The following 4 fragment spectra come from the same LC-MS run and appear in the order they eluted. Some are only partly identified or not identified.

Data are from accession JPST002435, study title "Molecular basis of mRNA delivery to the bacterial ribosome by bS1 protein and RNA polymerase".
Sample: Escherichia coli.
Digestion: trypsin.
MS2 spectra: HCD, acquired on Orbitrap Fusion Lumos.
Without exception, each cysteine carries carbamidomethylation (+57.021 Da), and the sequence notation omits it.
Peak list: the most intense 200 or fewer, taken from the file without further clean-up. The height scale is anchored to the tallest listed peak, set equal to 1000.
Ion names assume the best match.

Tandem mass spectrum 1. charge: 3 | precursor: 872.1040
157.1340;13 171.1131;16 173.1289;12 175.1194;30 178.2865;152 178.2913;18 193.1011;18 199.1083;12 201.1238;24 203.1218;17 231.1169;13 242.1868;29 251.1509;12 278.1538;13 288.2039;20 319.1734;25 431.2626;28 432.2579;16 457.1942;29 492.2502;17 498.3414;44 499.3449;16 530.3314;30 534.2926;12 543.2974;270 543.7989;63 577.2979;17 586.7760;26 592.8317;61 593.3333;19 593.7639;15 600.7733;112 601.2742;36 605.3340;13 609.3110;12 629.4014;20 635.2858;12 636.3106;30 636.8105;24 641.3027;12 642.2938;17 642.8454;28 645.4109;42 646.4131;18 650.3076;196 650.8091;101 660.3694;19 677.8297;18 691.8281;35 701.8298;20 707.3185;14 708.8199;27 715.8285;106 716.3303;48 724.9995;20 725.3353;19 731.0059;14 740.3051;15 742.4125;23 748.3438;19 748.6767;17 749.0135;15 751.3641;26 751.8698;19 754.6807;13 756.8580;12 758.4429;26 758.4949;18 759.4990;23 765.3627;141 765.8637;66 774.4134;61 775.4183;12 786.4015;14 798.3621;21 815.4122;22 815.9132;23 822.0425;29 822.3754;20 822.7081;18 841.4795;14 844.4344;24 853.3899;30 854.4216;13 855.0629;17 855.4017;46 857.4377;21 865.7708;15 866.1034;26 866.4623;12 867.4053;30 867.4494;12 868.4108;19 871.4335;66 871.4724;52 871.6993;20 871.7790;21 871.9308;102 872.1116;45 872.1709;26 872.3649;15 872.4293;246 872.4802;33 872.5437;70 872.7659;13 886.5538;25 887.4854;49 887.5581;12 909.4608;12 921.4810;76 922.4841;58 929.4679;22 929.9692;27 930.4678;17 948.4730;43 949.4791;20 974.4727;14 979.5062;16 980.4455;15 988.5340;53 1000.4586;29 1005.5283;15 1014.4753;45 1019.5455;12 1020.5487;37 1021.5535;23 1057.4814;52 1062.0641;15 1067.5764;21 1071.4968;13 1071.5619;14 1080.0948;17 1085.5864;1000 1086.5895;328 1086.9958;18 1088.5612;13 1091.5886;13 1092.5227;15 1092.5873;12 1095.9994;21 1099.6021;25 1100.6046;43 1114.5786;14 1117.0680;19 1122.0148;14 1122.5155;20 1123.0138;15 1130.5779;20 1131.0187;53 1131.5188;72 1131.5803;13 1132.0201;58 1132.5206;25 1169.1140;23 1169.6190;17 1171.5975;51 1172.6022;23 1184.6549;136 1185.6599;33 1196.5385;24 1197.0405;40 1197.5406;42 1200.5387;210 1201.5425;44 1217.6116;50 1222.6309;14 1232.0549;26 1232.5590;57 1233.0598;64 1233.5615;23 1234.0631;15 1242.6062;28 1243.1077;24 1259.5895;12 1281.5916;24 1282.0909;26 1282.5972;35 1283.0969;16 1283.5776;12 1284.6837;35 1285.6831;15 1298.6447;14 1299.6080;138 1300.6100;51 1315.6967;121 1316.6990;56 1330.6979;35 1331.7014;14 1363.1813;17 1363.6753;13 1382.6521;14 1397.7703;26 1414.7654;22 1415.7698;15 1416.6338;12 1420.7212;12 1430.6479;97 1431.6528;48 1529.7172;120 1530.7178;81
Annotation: 171.1131 PT-CO internal, 175.1194 y1, 199.1083 PT internal, 203.1218 VM-CO internal, 231.1169 VM internal, 251.1509 b2, 288.2039 y2, 431.2626 y3, 457.1942 PTEE internal, 530.3314 y4, 534.2926 y9-H2O++, 543.2974 y9++, 543.7989 y9++ M+1, 592.8317 y10++, 593.3333 y10++ M+1, 600.7733 b10++, 601.2742 b10++ M+1, 629.4014 y5, 641.3027 b11-H2O++, 650.3076 b11++, 650.8091 b11++ M+1, 707.3185 b12-NH3++, 715.8285 b12++, 716.3303 b12++ M+1, 740.3051 b6, 758.4429 y6, 765.3627 b13++, 765.8637 b13++ M+1, 853.3899 b7, 855.4017 b15-H2O++, 866.1034 parent-H2O+++, 887.4854 y7, 988.5340 y8, 1000.4586 b8, 1057.4814 b9, 1067.5764 y9-H2O, 1085.5864 y9, 1086.5895 y9 M+1, 1092.5227 b19++, 1184.6549 y10, 1185.6599 y10 M+1, 1200.5387 b10, 1201.5425 b10 M+1, 1242.6062 y21-NH3++, 1243.1077 y21-NH3++ M+1, 1281.5916 b11-H2O, 1282.5972 b11-H2O M+1, 1299.6080 b11, 1300.6100 b11 M+1, 1315.6967 y11, 1316.6990 y11 M+1, 1414.7654 y12, 1415.7698 y12 M+1, 1430.6479 b12, 1431.6528 b12 M+1, 1529.7172 b13, 1530.7178 b13 M+1
Top hit: LHNMEDLFGE[+14.0157]VMVPTEEVVE[+14.0157]IR
Posterior probability: 0.90

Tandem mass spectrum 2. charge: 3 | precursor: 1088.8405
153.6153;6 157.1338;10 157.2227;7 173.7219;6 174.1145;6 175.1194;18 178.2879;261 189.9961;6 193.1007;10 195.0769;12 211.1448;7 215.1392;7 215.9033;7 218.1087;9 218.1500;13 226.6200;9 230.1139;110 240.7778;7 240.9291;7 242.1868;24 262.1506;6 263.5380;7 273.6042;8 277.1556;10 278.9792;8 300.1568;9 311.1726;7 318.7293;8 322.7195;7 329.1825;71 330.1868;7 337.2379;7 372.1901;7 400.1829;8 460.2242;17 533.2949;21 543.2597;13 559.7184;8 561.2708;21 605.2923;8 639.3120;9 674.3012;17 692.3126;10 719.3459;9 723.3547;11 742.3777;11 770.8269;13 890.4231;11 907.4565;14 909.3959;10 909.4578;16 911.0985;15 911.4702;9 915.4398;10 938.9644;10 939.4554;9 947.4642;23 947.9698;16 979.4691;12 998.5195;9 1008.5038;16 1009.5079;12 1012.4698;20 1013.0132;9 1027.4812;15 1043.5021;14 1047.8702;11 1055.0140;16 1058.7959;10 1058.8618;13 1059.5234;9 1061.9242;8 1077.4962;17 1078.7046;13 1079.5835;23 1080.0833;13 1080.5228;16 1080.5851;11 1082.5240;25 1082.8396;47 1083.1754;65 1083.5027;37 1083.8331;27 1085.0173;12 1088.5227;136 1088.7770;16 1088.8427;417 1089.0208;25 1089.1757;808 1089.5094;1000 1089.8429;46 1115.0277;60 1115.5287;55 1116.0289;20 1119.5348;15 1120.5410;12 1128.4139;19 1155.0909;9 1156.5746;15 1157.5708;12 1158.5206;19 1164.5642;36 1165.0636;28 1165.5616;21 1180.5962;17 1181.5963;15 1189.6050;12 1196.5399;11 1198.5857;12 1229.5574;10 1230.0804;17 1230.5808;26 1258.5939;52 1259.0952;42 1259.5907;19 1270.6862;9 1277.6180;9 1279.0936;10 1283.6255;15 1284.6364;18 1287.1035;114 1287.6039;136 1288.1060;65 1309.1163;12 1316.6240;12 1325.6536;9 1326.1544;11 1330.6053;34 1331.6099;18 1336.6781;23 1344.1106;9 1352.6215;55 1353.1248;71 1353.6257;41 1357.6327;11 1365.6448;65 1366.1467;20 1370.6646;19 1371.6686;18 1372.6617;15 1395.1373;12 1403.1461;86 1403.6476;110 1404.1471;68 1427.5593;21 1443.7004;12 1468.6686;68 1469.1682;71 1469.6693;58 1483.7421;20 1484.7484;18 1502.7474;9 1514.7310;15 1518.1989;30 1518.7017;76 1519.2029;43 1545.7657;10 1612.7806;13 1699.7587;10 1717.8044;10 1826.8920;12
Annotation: 215.1392 IT internal, 218.1500 y2, 230.1139 b2, 300.1568 DAI internal, 311.1726 b3-H2O, 329.1825 b3, 330.1868 b3 M+1, 400.1829 E[+14.0157]QQ internal, 460.2242 b4, 533.2949 y5, 543.2597 b5-H2O, 561.2708 b5, 674.3012 b6-H2O, 692.3126 b6, 890.4231 y8, 915.4398 y17++, 979.4691 y18++, 1012.4698 y28+++, 1027.4812 y9, 1043.5021 y19++, 1082.8396 parent-H2O+++, 1083.1754 parent-H2O+++ M+1, 1083.5027 parent-H2O+++ M+2, 1083.8331 parent-H2O+++ M+3, 1088.8427 parent+++, 1089.1757 parent+++ M+1, 1089.5094 parent+++ M+2, 1089.8429 parent+++ M+3, 1115.0277 y20++, 1115.5287 y20++ M+1, 1116.0289 y20++ M+2, 1158.5206 y10, 1164.5642 y21++, 1165.0636 y21++ M+1, 1165.5616 y21++ M+2, 1229.5574 y11, 1230.0804 y22++, 1230.5808 y22++ M+1, 1258.5939 y23++, 1259.0952 y23++ M+1, 1259.5907 y23++ M+2, 1287.1035 y24++, 1287.6039 y24++ M+1, 1288.1060 y24++ M+2, 1330.6053 y12, 1331.6099 y12 M+1, 1344.1106 y25-NH3++, 1352.6215 y25++, 1353.1248 y25++ M+1, 1353.6257 y25++ M+2, 1403.1461 y26++, 1403.6476 y26++ M+1, 1404.1471 y26++ M+2, 1443.7004 y13, 1468.6686 y27++, 1469.1682 y27++ M+1, 1469.6693 y27++ M+2, 1514.7310 y14, 1518.1989 y28++, 1518.7017 y28++ M+1, 1519.2029 y28++ M+2, 1699.7587 y16-NH3
Top hit: TQVMTMGGMVE[+14.0157]QQLSDAITAMHNQDSDLAK
Posterior probability: 0.90

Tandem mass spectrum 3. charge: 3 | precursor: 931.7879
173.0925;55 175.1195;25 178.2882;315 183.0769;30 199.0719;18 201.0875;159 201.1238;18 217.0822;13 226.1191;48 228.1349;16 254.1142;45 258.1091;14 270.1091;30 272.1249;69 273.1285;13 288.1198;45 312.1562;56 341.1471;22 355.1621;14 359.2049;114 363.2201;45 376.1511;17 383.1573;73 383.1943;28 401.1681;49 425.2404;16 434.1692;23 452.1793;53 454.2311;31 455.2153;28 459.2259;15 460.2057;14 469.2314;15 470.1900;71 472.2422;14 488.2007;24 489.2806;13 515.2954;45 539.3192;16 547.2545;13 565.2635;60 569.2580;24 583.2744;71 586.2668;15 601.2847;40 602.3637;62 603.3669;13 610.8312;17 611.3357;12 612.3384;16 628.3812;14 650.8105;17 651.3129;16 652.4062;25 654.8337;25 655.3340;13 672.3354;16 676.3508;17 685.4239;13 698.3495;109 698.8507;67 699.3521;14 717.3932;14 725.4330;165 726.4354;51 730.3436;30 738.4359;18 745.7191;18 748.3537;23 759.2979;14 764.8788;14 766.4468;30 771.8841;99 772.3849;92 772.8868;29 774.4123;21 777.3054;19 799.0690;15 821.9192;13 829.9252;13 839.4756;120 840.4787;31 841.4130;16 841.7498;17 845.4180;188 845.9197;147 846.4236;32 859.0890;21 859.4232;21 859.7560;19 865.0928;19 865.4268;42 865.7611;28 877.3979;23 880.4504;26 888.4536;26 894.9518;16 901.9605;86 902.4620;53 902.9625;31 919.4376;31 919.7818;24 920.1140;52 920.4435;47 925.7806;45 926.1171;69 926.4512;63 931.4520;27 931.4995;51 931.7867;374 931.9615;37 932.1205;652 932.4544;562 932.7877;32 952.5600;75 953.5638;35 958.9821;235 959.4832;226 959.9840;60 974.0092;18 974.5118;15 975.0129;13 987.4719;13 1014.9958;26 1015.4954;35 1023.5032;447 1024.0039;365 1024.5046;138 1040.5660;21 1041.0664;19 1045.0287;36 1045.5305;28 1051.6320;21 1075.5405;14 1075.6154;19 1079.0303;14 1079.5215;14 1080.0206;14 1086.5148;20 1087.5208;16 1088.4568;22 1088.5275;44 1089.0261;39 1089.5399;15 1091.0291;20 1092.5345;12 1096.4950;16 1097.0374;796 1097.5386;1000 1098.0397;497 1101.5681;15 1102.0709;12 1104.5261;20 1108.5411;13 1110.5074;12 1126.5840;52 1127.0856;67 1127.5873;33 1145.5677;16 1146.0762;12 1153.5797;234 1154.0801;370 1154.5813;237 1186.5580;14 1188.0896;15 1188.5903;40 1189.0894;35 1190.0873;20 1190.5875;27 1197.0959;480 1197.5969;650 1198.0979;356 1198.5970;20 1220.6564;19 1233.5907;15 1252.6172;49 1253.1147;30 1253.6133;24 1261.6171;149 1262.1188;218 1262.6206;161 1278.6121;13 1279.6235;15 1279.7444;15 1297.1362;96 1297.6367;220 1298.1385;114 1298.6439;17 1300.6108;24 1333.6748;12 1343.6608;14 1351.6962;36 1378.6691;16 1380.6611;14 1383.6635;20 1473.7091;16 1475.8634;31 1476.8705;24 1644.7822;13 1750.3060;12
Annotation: no ion series assigned
Top hit: no confident match

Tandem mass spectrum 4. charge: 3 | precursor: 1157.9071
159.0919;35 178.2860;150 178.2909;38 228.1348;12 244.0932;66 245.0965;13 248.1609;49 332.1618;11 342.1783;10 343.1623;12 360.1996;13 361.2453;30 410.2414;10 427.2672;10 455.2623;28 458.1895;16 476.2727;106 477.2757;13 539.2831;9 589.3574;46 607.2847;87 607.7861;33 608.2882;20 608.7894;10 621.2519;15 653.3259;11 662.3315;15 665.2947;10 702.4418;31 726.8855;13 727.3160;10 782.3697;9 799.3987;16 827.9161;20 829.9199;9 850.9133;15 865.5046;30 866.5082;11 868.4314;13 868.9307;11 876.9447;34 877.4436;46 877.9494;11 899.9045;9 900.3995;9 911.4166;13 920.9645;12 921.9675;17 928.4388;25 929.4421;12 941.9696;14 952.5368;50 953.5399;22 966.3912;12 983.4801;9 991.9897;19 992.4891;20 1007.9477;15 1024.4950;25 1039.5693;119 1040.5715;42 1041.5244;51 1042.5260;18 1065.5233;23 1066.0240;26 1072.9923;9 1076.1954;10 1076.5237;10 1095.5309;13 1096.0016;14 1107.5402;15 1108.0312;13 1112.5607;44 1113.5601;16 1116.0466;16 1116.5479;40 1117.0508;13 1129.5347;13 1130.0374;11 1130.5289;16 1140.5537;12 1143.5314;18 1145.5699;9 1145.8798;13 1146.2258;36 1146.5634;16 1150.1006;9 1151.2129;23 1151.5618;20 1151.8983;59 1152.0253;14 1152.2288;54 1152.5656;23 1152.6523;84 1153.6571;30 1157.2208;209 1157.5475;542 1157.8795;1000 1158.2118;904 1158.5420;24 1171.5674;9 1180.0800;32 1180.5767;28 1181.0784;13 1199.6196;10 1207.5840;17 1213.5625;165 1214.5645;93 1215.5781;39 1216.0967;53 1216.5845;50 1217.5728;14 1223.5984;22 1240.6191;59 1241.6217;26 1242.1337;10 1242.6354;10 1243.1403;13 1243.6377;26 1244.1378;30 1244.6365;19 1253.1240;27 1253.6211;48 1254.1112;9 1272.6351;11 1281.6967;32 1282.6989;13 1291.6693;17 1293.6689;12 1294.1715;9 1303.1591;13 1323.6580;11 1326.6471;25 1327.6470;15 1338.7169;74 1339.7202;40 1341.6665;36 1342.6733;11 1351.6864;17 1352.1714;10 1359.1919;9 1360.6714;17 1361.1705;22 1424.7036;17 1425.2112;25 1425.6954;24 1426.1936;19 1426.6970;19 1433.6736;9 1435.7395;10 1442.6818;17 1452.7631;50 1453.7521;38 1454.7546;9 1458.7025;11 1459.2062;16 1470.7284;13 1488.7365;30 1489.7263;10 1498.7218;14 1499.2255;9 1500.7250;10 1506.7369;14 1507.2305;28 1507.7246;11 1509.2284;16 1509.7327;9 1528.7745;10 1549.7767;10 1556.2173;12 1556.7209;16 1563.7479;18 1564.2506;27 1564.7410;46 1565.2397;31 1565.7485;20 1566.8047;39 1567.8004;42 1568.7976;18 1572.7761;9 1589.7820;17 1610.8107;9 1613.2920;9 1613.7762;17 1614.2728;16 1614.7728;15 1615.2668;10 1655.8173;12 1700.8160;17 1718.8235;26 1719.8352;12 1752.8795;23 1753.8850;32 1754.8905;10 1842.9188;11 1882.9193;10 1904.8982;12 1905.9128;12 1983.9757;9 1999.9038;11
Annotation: 159.0919 immonium W, 228.1348 b3, 244.0932 NE internal, 245.0965 NE internal M+1, 248.1609 y2, 342.1783 b4, 361.2453 y3, 427.2672 a5, 455.2623 b5, 476.2727 y4, 477.2757 y4 M+1, 539.2831 b6-NH3, 589.3574 y5, 653.3259 b7-NH3, 702.4418 y6, 726.8855 y13++, 782.3697 b8-NH3, 799.3987 b8, 865.5046 y7, 866.5082 y7 M+1, 868.4314 y15-NH3++, 868.9307 y15-NH3++ M+1, 876.9447 y15++, 877.4436 y15++ M+1, 877.9494 y15++ M+2, 911.4166 b9-NH3, 928.4388 b9, 929.4421 b9 M+1, 952.5368 y8, 953.5399 y8 M+1, 983.4801 y17-NH3++, 991.9897 y17++, 992.4891 y17++ M+1, 1024.4950 b10-NH3, 1039.5693 y9, 1040.5715 y9 M+1, 1041.5244 b10, 1042.5260 b10 M+1, 1065.5233 y18++, 1066.0240 y18++ M+1, 1095.5309 b11-NH3, 1107.5402 y19-NH3++, 1112.5607 b11, 1113.5601 b11 M+1, 1116.0466 y19++, 1116.5479 y19++ M+1, 1117.0508 y19++ M+2, 1151.5618 parent-H2O+++, 1151.8983 parent-NH3+++, 1152.2288 parent-NH3+++ M+1, 1152.5656 parent-NH3+++ M+2, 1152.6523 y10, 1153.6571 y10 M+1, 1171.5674 y20-NH3++, 1180.0800 y20++, 1180.5767 y20++ M+1, 1181.0784 y20++ M+2, 1223.5984 b12-NH3, 1240.6191 b12, 1241.6217 b12 M+1, 1242.6354 b12 M+2, 1281.6967 y11, 1282.6989 y11 M+1, 1323.6580 b13-H2O, 1338.7169 y12, 1339.7202 y12 M+1, 1341.6665 b13, 1342.6733 b13 M+1, 1435.7395 y13-NH3, 1452.7631 y13, 1470.7284 b14-H2O, 1488.7365 b14, 1549.7767 y14-NH3, 1566.8047 y14, 1567.8004 y14 M+1, 1568.7976 y14 M+2, 1589.7820 b15, 1613.2920 y28-H2O++, 1700.8160 b16-H2O, 1718.8235 b16, 1719.8352 b16 M+1, 1752.8795 y15, 1753.8850 y15 M+1, 1754.8905 y15 M+2, 1904.8982 b17, 1905.9128 b17 M+1
Top hit: GGLNLTNEELAQTFTEWNNGELSSYLIDITK with an M+1 precursor
Posterior probability: 0.90